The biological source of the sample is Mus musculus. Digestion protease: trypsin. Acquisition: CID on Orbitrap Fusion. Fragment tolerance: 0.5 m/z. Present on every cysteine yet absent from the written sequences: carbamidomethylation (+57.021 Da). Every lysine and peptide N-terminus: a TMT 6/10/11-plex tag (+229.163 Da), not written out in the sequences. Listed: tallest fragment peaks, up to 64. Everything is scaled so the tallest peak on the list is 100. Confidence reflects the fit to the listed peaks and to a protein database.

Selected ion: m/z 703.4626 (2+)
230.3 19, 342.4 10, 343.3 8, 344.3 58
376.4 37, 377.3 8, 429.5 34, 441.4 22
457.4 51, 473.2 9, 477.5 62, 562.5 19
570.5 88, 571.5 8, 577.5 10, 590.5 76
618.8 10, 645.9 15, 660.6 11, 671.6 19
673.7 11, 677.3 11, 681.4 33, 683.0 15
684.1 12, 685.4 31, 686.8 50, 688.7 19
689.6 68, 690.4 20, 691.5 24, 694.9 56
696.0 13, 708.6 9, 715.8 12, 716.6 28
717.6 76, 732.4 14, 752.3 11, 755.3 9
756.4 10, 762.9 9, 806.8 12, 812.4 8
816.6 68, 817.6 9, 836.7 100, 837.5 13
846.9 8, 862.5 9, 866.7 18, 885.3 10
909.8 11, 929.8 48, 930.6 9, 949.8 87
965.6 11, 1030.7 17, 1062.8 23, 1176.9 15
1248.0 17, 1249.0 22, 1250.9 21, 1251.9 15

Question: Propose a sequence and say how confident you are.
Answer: NILFVITK
Confidence in the match: 99%

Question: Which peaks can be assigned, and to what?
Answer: 836.7 -> y5, 570.5 -> b3, 949.8 -> y6, 590.5 -> y3, 717.6 -> b4, 816.6 -> b5, 689.6 -> y4, 477.5 -> y2, 344.3 -> b1, 694.9 -> parent-H2O++, 457.4 -> b2, 929.8 -> b6, 376.4 -> y1, 429.5 -> a2, 1062.8 -> y7, 690.4 -> y4 M+1, 671.6 -> y4-H2O, 1030.7 -> b7, 837.5 -> y5 M+1, 817.6 -> b5 M+1, 571.5 -> b3 M+1, 377.3 -> y1 M+1

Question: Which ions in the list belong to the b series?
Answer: b1, b2, b3, b4, b5, b6 and b7.